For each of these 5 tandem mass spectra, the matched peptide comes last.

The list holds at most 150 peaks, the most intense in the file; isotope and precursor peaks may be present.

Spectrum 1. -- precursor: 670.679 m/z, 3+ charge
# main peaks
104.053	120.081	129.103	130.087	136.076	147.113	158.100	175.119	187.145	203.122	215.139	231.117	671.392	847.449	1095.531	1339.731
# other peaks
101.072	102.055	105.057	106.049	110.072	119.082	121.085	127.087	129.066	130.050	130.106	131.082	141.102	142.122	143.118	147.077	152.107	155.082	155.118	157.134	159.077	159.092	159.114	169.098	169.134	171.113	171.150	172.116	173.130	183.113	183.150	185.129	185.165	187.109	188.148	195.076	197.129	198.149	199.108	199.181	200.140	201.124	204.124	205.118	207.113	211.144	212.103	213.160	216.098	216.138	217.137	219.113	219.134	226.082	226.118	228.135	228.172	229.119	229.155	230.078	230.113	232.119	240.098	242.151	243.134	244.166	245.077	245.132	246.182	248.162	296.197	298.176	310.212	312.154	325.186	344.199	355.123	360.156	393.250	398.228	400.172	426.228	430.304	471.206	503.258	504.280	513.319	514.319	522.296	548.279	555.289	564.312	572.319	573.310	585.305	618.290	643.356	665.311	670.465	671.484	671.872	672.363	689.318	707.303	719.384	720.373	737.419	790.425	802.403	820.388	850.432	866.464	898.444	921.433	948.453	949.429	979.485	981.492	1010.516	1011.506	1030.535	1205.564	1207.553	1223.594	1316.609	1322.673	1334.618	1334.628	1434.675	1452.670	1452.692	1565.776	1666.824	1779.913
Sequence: MVLTLTQQNDESKEFVK
Assignment confidence: confident, 99%
Other contenders: -
Formula: C87H144N22O30S
Theoretical neutral mass: 2009.0139 Da
Protein's organism: Homo sapiens
Observed mass: 2009.015 Da
Marked peaks:
147.113,y1
246.182,y2
393.250,y3
197.129,y3++
522.296,y4
737.419,y6
866.464,y7
981.492,y8
1095.531,y9
1223.594,y10
1452.692,y12
1565.776,y13
1666.824,y14
1779.913,y15
231.117,b2
344.199,b3
129.103,y1-H2O
130.087,y1-NH3
228.172,y2-H2O
229.155,y2-NH3
504.280,y4-H2O
1334.628,y11-NH3
1434.675,y12-H2O
203.122,a2
185.165,internal-VL-CO
187.145,internal-LT-CO
212.103,internal-TQ-H2O
213.160,internal-VL
215.139,internal-LT
230.078,internal-ND
230.113,internal-TQ
245.077,internal-DE
101.072,imm Q
102.055,imm E
104.053,imm M
120.081,imm F
105.057,imm M M+1
121.085,imm F M+1
130.106,y1-H2O M+1
188.148,internal-LT-CO M+1
204.124,a2 M+1
232.119,b2 M+1

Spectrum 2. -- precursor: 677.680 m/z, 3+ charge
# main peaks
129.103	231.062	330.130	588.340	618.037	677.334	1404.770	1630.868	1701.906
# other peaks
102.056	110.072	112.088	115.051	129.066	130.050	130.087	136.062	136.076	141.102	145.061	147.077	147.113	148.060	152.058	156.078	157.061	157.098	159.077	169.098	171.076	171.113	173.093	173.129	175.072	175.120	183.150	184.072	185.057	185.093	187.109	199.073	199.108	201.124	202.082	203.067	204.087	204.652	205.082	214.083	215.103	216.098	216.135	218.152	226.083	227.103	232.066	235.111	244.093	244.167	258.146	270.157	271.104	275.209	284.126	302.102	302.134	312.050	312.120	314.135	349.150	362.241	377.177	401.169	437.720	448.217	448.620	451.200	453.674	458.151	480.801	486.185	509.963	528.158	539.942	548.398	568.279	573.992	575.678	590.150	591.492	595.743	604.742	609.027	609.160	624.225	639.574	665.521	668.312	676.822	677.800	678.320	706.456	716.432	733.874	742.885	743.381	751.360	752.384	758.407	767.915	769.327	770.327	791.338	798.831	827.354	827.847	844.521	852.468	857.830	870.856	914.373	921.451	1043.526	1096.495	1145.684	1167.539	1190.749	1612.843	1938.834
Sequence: DDVAPESGDTTVKKPESKK
Assignment confidence: confident, 99%
Other contenders: -
Formula: C85H143N23O34
Theoretical neutral mass: 2030.0168 Da
Protein's organism: Homo sapiens
Observed mass: 2030.018 Da
Marked peaks:
147.113,y1
275.209,y2
362.241,y3
588.340,y5
716.432,y6
844.521,y7
1145.684,y10
1404.770,y13
1630.868,y15
1701.906,y16
231.062,b2
330.130,b3
401.169,b4
129.103,y1-H2O
130.087,y1-NH3
758.407,y14-H2O++
1612.843,y15-H2O
312.120,b3-H2O
203.067,a2
302.134,a3
141.102,internal-AP-CO
145.061,internal-SG
169.098,internal-AP
171.113,internal-VA
173.129,internal-TV-CO
187.109,internal-DV-CO
199.108,internal-PE-CO
201.124,internal-TV
215.103,internal-DV
216.135,internal-SK
227.103,internal-PE
314.135,internal-PES
486.185,internal-PESGD
102.056,imm E
232.066,b2 M+1

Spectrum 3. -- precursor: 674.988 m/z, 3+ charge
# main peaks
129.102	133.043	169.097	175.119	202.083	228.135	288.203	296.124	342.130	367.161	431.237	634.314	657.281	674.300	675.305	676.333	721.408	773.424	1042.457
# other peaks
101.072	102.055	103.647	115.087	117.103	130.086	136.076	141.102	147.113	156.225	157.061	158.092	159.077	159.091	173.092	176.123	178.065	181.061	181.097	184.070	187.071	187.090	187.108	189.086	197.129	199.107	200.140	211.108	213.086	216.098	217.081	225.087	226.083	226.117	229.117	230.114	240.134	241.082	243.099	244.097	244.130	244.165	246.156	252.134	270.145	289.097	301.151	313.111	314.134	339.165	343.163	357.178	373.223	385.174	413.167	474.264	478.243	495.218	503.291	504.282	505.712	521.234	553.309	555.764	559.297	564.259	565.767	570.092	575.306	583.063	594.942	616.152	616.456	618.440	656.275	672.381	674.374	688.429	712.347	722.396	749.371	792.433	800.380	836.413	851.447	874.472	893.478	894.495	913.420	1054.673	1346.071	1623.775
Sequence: SNVSSPATPTASSSSSTTPTR
Assignment confidence: probable, 90%
Other contenders: -
Formula: C80H135N25O36
Theoretical neutral mass: 2021.9502 Da
Protein's organism: Homo sapiens
Observed mass: 2021.942 Da
Marked peaks:
175.119,y1
373.223,y3
474.264,y4
575.306,y5
749.371,y7
836.413,y8
202.083,b2
301.151,b3
158.092,y1-NH3
184.070,b2-H2O
176.123,y1 M+1

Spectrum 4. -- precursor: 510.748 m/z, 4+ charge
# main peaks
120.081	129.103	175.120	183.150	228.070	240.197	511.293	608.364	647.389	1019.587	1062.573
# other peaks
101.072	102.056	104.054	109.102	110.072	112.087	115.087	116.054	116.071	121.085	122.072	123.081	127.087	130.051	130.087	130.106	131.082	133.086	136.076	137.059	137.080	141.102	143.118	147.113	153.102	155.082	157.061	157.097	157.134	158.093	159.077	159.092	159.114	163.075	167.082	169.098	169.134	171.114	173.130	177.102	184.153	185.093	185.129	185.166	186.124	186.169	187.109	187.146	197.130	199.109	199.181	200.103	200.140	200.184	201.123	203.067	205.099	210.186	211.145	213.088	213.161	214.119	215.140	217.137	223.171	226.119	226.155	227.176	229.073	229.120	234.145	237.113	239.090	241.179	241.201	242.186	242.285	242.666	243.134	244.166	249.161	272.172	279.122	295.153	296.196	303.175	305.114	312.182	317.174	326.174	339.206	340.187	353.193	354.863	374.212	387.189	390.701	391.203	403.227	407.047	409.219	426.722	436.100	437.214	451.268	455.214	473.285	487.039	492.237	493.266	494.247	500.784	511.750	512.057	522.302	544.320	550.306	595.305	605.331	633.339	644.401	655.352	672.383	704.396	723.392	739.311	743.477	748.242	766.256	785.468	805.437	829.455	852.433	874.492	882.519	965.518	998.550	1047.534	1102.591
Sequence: SDDDGFEIVPIEDPAKHR
Assignment confidence: confident, 99%
Other contenders: -
Formula: C88H134N24O32
Theoretical neutral mass: 2038.9596 Da
Protein's organism: Homo sapiens
Observed mass: 2038.963 Da
Marked peaks:
175.120,y1
312.182,y2
608.364,y5
723.392,y6
852.433,y7
426.722,y7++
965.518,y8
1062.573,y9
354.863,y9+++
203.067,b2
766.256,b7
158.093,y1-NH3
295.153,y2-NH3
353.193,y6-H2O++
748.242,b7-H2O
340.187,internal-PIE
455.214,internal-PIED
102.056,imm E
110.072,imm H
112.087,imm R-NH3
120.081,imm F
121.085,imm F M+1

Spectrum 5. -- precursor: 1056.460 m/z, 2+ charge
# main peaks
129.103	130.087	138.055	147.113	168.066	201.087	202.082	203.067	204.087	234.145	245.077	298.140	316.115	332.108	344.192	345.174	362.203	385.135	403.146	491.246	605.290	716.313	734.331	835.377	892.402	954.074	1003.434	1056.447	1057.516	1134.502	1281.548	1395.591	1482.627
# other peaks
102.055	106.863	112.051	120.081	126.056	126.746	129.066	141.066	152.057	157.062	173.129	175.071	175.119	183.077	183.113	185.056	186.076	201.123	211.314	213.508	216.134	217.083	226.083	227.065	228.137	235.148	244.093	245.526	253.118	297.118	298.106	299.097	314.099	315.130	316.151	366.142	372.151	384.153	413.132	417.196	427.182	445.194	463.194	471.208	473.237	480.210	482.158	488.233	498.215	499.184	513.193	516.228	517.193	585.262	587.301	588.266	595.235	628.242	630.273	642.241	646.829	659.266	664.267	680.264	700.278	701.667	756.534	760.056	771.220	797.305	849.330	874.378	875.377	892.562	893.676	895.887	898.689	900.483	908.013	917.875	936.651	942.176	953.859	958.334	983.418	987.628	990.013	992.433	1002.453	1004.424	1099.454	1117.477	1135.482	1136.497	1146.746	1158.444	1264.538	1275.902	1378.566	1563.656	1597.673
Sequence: ISDEANSNFNQGTENEQSK
Assignment confidence: confident, 99%
Other contenders: -
Formula: C84H130N26O38
Theoretical neutral mass: 2110.9039 Da
Protein's organism: Homo sapiens
Observed mass: 2110.905 Da
Marked peaks:
147.113,y1
234.145,y2
362.203,y3
491.246,y4
605.290,y5
734.331,y6
835.377,y7
892.402,y8
1134.502,y10
1482.627,y13
201.123,b2
316.151,b3
445.194,b4
516.228,b5
630.273,b6
129.103,y1-H2O
130.087,y1-NH3
216.134,y2-H2O
344.192,y3-H2O
345.174,y3-NH3
473.237,y4-H2O
588.266,y5-NH3
716.313,y6-H2O
874.378,y8-H2O
875.377,y8-NH3
1002.453,y9-H2O
1003.434,y9-NH3
1117.477,y10-NH3
1264.538,y11-NH3
183.113,b2-H2O
298.140,b3-H2O
427.182,b4-H2O
498.215,b5-H2O
700.278,b7-NH3
173.129,a2
417.196,a4
488.233,a5
175.071,internal-SD-CO
183.077,internal-EA-H2O
185.056,internal-SD-H2O
201.087,internal-EA
202.082,internal-NS
203.067,internal-SD
217.083,internal-DE-CO
226.083,internal-EN-H2O
227.065,internal-DE-H2O
244.093,internal-EN
245.077,internal-DE
297.118,internal-EAN-H2O
314.099,internal-SDE-H2O
315.130,internal-EAN
316.115,internal-DEA
332.108,internal-SDE
372.151,internal-NEQ
403.146,internal-SDEA
463.194,internal-NSNF
102.055,imm E
120.081,imm F
235.148,y2 M+1

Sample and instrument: Sample organism: Homo sapiens. Enzyme used for proteolysis: trypsin. The peptides were measured on Q Exactive. The peak lists were processed by MaxQuant, which moves fragments of known charge to their 1+ m/z.